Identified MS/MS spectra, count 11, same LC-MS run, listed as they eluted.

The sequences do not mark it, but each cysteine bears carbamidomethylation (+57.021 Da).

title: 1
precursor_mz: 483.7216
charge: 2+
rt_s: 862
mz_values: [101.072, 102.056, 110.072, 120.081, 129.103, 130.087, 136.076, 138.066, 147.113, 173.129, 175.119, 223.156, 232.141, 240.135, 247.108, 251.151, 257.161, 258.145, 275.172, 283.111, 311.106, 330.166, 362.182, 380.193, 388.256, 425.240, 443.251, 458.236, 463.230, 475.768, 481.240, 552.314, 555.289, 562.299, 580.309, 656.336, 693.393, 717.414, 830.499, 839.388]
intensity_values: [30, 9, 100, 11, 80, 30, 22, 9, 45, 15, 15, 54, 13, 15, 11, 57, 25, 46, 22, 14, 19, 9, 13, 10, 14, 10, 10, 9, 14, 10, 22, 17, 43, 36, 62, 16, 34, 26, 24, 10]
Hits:
  M[+15.9949]YTPPEGR | 0.90
Annotated peaks:
immonium E: 102.056
immonium Y: 136.076
y1: 175.119
y2: 232.141
b2-CH4SO: 247.108
a2: 283.111
b2: 311.106
y4: 458.236
y5: 555.289
y6: 656.336
Further peaks fit a co-eluting peptide: HLETVIQK, charge 2, m/z 484.28; its peaks: y1 147.113, b2 251.151, y2 275.172, b3 380.193, y3 388.256, b4 481.240, b5 580.309, b6 693.393, y6 717.414, y7 830.499

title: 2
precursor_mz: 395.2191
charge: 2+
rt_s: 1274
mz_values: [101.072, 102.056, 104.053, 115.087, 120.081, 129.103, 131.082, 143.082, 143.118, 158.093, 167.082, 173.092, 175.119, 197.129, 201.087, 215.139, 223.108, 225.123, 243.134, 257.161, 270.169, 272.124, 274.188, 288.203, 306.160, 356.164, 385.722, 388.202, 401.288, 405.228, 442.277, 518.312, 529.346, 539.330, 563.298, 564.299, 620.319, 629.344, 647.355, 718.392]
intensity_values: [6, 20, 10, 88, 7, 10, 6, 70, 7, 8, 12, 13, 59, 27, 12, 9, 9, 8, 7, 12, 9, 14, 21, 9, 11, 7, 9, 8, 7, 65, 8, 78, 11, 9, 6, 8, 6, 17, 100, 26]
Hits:
  AAELMVR | 0.99
Annotated peaks:
immonium E: 102.056
immonium M: 104.053
a2: 115.087
b2: 143.082
y1-NH3: 158.093
AE-CO internal: 173.092
y1: 175.119
AE internal: 201.087
EL-CO internal: 215.139
EL-H2O internal: 225.123
EL internal: 243.134
y2-NH3: 257.161
b3: 272.124
y2: 274.188
y3-NH3: 388.202
y3: 405.228
y4: 518.312
y5-H2O: 629.344
y5: 647.355
y6: 718.392

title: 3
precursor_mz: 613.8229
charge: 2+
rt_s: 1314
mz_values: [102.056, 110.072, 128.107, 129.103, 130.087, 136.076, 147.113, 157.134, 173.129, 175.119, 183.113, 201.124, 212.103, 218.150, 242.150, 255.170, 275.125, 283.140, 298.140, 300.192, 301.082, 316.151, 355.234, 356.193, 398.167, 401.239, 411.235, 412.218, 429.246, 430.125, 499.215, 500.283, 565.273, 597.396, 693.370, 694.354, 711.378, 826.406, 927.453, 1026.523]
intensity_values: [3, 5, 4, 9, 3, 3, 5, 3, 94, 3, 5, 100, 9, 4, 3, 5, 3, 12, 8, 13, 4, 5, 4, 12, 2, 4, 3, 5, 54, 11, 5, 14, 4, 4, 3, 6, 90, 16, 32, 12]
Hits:
  SLVTDPNAPNAK | 0.99
Annotated peaks:
y1-H2O: 129.103
y1-NH3: 130.087
y1: 147.113
a2: 173.129
b2-H2O: 183.113
b2: 201.124
PN internal: 212.103
y2: 218.150
PNA internal: 283.140
VTD-H2O internal: 298.140
b3: 300.192
VTD internal: 316.151
y7²⁺: 356.193
DPNA internal: 398.167
b4: 401.239
y4-H2O: 411.235
y4-NH3: 412.218
y4: 429.246
y5: 500.283
PNAPNA internal: 565.273
y7-NH3: 694.354
y7: 711.378
y8: 826.406
y9: 927.453
y10: 1026.523

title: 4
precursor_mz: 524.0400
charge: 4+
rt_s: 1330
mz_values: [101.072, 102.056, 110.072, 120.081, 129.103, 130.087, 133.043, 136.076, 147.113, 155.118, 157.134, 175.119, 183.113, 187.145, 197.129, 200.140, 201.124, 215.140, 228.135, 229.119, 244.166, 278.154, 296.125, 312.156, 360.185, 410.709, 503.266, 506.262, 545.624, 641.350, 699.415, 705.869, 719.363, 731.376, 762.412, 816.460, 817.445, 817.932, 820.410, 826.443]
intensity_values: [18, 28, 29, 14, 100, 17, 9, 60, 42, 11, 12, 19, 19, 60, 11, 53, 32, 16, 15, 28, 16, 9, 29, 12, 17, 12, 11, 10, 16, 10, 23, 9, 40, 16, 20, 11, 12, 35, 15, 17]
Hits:
  NLTIQLEEAHKGNEQLKK | 0.90
Annotated peaks:
immonium Q: 101.072
immonium E: 102.056
immonium H: 110.072
y1-H2O: 129.103
y1-NH3: 130.087
y1: 147.113
a2: 200.140
b2: 228.135
b3-NH3: 312.156
y11²⁺: 641.350
y12²⁺: 705.869
y13²⁺: 762.412
y7: 816.460
y14-H2O²⁺: 817.445
y14-NH3²⁺: 817.932
y14²⁺: 826.443

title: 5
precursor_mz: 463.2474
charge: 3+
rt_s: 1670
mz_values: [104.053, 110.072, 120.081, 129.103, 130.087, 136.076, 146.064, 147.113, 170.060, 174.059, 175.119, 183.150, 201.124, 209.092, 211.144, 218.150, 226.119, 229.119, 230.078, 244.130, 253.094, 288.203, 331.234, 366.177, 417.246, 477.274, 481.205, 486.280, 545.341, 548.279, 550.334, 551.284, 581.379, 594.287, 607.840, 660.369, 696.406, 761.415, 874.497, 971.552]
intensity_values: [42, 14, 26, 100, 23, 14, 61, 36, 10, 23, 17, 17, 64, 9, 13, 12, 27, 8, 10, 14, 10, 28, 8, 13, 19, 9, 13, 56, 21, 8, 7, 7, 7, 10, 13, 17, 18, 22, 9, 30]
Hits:
  [+42.0106]-MDKPLTDKEIR | 0.99
Annotated peaks:
immonium M: 104.053
a1: 146.064
b1: 174.059
y1: 175.119
PL-CO internal: 183.150
b3²⁺: 209.092
PL internal: 211.144
DK internal: 244.130
y2: 288.203
y3: 417.246
y8-H2O²⁺: 477.274
y8²⁺: 486.280
y4: 545.341
y10²⁺: 607.840
y5: 660.369
y6: 761.415
y7: 874.497
y8: 971.552
Further peaks fit a co-eluting peptide: DIDHILAK, charge 2, m/z 462.76; its peaks: y1 147.113, y2 218.150, b2 229.119, y3 331.234, b4 481.205, y5 581.379, b5 594.287, y6 696.406

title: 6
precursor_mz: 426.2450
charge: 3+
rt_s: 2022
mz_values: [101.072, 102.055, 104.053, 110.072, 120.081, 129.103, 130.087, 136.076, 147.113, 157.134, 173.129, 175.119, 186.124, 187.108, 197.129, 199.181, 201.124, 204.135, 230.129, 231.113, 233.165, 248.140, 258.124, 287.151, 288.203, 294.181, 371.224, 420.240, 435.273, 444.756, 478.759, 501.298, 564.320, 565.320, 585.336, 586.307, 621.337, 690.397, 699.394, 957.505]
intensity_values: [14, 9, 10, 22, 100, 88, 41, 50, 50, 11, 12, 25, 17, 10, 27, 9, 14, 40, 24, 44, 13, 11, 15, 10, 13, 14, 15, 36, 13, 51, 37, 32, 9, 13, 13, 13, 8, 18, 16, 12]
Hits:
  QFLFRPANVGK | 0.99
Annotated peaks:
a1: 101.072
immonium F: 120.081
y1-H2O: 129.103
y1-NH3: 130.087
y1: 147.113
y2-H2O: 186.124
y2-NH3: 187.108
y2: 204.135
a2: 248.140
b2-H2O: 258.124
y7²⁺: 371.224
p-H2O³⁺: 420.240
y8²⁺: 444.756
b8-H2O²⁺: 478.759
y9²⁺: 501.298
y6: 585.336

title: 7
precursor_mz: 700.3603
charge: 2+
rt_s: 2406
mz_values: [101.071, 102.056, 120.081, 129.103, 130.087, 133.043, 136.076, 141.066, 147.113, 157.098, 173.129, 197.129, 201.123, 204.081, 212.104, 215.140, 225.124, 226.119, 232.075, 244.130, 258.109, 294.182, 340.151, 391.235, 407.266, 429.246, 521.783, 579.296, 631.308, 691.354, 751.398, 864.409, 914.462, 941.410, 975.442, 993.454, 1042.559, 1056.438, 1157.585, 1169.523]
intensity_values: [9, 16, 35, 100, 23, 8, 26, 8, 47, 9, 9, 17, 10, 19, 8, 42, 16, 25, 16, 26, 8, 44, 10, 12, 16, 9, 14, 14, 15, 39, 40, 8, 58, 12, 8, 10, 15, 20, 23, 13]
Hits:
  ELDKYSQELFK | 0.99
Annotated peaks:
immonium Q: 101.071
a1: 102.056
immonium F: 120.081
y1-H2O: 129.103
y1-NH3: 130.087
immonium Y: 136.076
y1: 147.113
a2: 215.140
b2-H2O: 225.124
DK internal: 244.130
QE internal: 258.109
y2: 294.182
b3-H2O: 340.151
y3: 407.266
y8²⁺: 521.783
y9²⁺: 579.296
b5-H2O: 631.308
p-H2O²⁺: 691.354
y6: 751.398
b7: 864.409
y7: 914.462
b8-H2O: 975.442
b8: 993.454
y8: 1042.559
y9: 1157.585

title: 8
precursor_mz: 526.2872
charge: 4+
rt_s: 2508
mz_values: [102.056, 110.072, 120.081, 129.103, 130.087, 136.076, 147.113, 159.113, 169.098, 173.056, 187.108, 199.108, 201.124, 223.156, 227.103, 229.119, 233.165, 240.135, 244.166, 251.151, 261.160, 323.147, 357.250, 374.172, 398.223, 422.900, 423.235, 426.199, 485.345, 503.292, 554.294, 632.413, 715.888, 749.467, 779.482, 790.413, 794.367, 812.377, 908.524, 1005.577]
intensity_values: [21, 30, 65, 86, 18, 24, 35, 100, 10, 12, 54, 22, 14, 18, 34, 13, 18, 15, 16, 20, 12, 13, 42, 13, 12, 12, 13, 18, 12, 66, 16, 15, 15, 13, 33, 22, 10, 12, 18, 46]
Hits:
  VSVEEKPEGAAPEFFKPLK | 0.99
Annotated peaks:
immonium E: 102.056
immonium F: 120.081
y1-H2O: 129.103
y1-NH3: 130.087
y1: 147.113
a2: 159.113
b2-H2O: 169.098
b2: 187.108
PE-CO internal: 199.108
VE-CO internal: 201.124
PE internal: 227.103
VE internal: 229.119
AAP internal: 240.135
y3: 357.250
PEF internal: 374.172
PEGAA internal: 426.199
y4: 485.345
y8²⁺: 503.292
y5: 632.413
y13²⁺: 715.888
y6: 779.482
y7: 908.524
y8: 1005.577

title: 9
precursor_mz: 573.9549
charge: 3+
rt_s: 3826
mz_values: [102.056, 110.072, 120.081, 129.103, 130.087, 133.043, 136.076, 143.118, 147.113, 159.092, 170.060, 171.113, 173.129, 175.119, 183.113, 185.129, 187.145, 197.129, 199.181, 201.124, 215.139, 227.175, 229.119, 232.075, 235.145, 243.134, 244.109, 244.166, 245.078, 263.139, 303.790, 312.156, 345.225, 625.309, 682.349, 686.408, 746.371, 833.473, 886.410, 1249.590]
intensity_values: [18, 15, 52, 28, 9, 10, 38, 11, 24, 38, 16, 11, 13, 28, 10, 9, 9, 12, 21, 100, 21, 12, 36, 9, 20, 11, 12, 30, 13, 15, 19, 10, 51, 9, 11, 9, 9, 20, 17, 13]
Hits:
  DLEIDEEISRFEPK | 0.90
Annotated peaks:
immonium E: 102.056
immonium F: 120.081
y1-H2O: 129.103
y1-NH3: 130.087
y1: 147.113
a2: 201.124
b2: 229.119
y2: 244.166
y10²⁺: 625.309
y12²⁺: 746.371

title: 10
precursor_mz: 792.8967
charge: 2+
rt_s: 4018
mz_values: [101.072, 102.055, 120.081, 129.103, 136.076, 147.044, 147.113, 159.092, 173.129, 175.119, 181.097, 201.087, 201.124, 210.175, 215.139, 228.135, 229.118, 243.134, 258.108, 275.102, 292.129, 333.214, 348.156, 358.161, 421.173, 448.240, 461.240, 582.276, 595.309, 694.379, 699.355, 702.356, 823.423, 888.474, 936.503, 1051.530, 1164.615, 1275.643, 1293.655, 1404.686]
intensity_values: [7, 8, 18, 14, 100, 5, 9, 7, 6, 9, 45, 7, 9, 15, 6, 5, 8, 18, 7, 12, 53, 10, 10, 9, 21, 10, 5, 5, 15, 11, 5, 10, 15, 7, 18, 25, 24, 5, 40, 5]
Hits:
  YQELDIEVFDSVK | 0.99
Annotated peaks:
immonium Q: 101.072
immonium E: 102.055
immonium F: 120.081
y1-H2O: 129.103
immonium Y: 136.076
y1: 147.113
LD-CO internal: 201.124
EL-CO internal: 215.139
LD internal: 229.118
EL internal: 243.134
QE internal: 258.108
b2-NH3: 275.102
b2: 292.129
y3: 333.214
ELD internal: 358.161
b3: 421.173
y4: 448.240
y5: 595.309
y6: 694.379
y12-H2O²⁺: 702.356
y7: 823.423
y8: 936.503
y9: 1051.530
y10: 1164.615
y11-H2O: 1275.643
y11: 1293.655
y12-NH3: 1404.686

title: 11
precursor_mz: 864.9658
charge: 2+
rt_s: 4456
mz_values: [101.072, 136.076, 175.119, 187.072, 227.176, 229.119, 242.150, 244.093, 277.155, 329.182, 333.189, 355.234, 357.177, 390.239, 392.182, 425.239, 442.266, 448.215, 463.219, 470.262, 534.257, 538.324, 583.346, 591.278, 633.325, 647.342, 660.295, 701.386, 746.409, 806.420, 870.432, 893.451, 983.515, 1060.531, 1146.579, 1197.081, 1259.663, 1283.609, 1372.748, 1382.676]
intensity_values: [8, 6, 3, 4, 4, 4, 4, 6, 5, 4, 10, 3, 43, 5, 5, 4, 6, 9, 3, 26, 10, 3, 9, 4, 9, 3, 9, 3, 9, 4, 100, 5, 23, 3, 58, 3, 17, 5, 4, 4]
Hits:
  LDQLIYIPLPDDASR | 0.99
Annotated peaks:
immonium Q: 101.072
immonium Y: 136.076
y1: 175.119
DA internal: 187.072
LI internal: 227.176
b2: 229.119
QL internal: 242.150
DQ internal: 244.093
IY internal: 277.155
a3: 329.182
y3: 333.189
QLI internal: 355.234
b3: 357.177
LIY internal: 390.239
a4: 442.266
y4: 448.215
b4: 470.262
b5: 583.346
y6: 660.295
b6: 746.409
y8: 870.432
y9: 983.515
y10: 1146.579
y11: 1259.663
y12: 1372.748

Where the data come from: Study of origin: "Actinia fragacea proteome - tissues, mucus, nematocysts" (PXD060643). The sample originates from Actinia fragacea. Experimental condition: extract: SDT buffer protein extract, trypsin digest. The proteins were cleaved with trypsin. Spectra were recorded on Q Exactive HF using HCD fragmentation.